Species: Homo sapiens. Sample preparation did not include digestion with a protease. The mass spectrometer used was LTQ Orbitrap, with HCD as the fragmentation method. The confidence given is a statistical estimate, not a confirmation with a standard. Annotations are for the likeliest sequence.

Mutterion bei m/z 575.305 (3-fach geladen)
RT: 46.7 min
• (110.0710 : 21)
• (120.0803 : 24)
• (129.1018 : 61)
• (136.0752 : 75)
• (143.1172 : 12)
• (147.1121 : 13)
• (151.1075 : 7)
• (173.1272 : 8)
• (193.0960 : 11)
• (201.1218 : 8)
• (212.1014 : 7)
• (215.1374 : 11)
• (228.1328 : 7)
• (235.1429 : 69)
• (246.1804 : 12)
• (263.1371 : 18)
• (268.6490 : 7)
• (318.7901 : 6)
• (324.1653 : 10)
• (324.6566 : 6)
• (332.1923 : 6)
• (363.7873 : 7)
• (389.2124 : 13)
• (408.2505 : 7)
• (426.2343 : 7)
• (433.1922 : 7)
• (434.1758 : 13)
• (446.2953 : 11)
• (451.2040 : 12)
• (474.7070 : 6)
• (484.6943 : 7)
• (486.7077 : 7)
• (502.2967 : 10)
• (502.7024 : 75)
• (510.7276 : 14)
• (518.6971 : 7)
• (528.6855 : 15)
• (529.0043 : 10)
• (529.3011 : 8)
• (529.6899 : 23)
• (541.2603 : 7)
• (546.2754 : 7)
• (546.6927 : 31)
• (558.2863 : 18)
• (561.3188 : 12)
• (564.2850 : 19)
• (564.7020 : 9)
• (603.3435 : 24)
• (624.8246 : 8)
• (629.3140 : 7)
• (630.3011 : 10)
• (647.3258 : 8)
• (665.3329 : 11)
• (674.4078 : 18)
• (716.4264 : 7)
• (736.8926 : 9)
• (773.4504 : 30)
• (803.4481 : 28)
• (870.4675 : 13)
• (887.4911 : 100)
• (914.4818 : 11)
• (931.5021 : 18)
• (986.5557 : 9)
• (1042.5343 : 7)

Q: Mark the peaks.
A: y_1 (147.11) | y_2 (246.18) | y_3^2 (173.13) | y_4 (446.30) | y_5 (561.32) | y_6 (674.41) | y_7 (803.45) | y_8 (931.50) | b_4 (451.20) | b_5 (564.29) | b_6 (665.33) | y_1-H2O (129.10) | y_4-NH3^2 (215.14) | y_8-NH3 (914.48) | y_9-NH3 (1042.53) | b_4-H2O (433.19) | b_4-NH3 (434.18) | b_5-H2O (546.28) | b_6-H2O (647.33) | b_6-H2O^2 (324.17) | b_6-NH3^2 (324.66) | imm. H (110.07)

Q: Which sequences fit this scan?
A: QHGQITQQELDTVVK
Assignment confidence: 0.99